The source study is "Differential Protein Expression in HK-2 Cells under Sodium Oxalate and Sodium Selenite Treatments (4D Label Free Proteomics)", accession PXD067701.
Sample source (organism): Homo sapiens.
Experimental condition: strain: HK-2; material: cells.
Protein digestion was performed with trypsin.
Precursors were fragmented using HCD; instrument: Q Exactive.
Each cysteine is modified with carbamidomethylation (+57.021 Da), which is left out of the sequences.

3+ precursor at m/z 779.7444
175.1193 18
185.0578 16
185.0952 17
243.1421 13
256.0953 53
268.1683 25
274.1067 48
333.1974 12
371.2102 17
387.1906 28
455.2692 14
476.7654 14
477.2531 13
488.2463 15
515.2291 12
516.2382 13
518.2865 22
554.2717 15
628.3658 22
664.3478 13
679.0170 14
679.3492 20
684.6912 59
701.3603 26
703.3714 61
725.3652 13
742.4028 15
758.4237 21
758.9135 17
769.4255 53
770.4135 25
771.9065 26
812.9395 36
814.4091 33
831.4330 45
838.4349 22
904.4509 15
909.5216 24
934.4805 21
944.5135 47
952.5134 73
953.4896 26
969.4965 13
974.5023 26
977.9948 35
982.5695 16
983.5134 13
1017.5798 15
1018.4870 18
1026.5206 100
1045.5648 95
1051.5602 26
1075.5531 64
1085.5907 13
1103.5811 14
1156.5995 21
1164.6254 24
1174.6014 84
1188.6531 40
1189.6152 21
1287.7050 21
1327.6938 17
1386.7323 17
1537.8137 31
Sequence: ATIPSNESPLYLVNHGESGPVR (strong)
Mods: none | Chemical formula: C102H161N29O34 | Calculated monoisotopic mass: 2336.1761 Da | Backbone bonds with an ion: 9 of 21 | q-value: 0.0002 | Measured neutral mass: 2336.211 Da
Interpreted peaks:
175.1193 18 y1+
185.0578 16 ?
185.0952 17 ?
243.1421 13 ?
256.0953 53 int. GES-H2O
268.1683 25 b3-H2O+
274.1067 48 int. GES
333.1974 12 ?
371.2102 17 ?
387.1906 28 ?
455.2692 14 ?
476.7654 14 ?
477.2531 13 ?
488.2463 15 ?
515.2291 12 ?
516.2382 13 ?
518.2865 22 ?
554.2717 15 ?
628.3658 22 ?
664.3478 13 y12++
679.0170 14 ?
679.3492 20 ?
684.6912 59 ?
701.3603 26 y7+
703.3714 61 ?
725.3652 13 ?
742.4028 15 ?
758.4237 21 ?
758.9135 17 ?
769.4255 53 y14++
770.4135 25 ?
771.9065 26 ?
812.9395 36 y15++
814.4091 33 ?
831.4330 45 ?
838.4349 22 b16-H2O++
904.4509 15 ?
909.5216 24 ?
934.4805 21 y17++
944.5135 47 ?
952.5134 73 ?
953.4896 26 ?
969.4965 13 y18-NH3++
974.5023 26 ?
977.9948 35 y18++
982.5695 16 ?
983.5134 13 ?
1017.5798 15 ?
1018.4870 18 ?
1026.5206 100 y19++
1045.5648 95 ?
1051.5602 26 ?
1075.5531 64 ?
1085.5907 13 ?
1103.5811 14 ?
1156.5995 21 ?
1164.6254 24 y11+
1174.6014 84 ?
1188.6531 40 ?
1189.6152 21 ?
1287.7050 21 ?
1327.6938 17 y12+
1386.7323 17 ?
1537.8137 31 y14+